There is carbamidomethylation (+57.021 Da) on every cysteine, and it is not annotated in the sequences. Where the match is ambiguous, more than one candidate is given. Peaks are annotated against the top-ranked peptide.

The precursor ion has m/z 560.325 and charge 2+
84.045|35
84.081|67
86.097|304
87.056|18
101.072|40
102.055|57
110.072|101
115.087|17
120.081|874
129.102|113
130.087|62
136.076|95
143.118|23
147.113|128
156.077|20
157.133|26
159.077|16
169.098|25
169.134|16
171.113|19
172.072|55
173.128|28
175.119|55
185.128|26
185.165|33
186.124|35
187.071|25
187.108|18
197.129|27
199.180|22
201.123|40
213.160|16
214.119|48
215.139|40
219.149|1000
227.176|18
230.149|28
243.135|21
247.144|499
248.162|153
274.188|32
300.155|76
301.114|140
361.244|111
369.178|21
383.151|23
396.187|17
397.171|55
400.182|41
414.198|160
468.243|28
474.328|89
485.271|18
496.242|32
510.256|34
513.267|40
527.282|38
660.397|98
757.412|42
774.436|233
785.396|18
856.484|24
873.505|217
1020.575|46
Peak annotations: 147.113 = y(1) +K, 248.162 = y(2) +T, 361.244 = y(3) +I, 474.328 = y(4) +L, 660.397 = y(6) +GE, 774.436 = y(7) +N, 873.505 = y(8) +V, 1020.575 = y(9) +F, 247.144 = b(2) +VF, 129.102 = y(1)-H2O, 130.087 = y(1)-NH3, 230.149 = y(2)-H2O, 757.412 = y(7)-NH3, 856.484 = y(8)-NH3, 219.149 = a(2), 159.077 = internal GE-CO, 172.072 = internal NG, 186.124 = internal VN-CO, 187.071 = internal GE, 197.129 = internal IT-H2O, 199.180 = internal LI-CO, 214.119 = internal VN, 215.139 = internal IT, 227.176 = internal LI, 243.135 = internal EL, 300.155 = internal GEL, 301.114 = internal NGE, 400.182 = internal VNGE, 414.198 = internal NGEL, 84.045 = imm(E-H2O), 84.081 = imm(K-NH3), 86.097 = imm(L/I), 87.056 = imm(N), 102.055 = imm(E), 120.081 = imm(F)
Top hit: VFVNGELITK (secure, 99%)
Matched intensity: 84%; Bonds covered: 8 of 9; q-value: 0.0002; Protein match: Endoplasmic reticulum resident protein 44.2 (erp-44.2, Q17688); Residues: 107-116; Neutral mass: 1118.635 Da; Residues the ladder does not order: G5-E6

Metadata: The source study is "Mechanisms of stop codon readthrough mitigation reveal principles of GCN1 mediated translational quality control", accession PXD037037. Species in the dataset: Caenorhabditis elegans and Homo sapiens. Protease: trypsin. The measurements used Q Exactive HF as the mass spectrometer and HCD for fragmentation.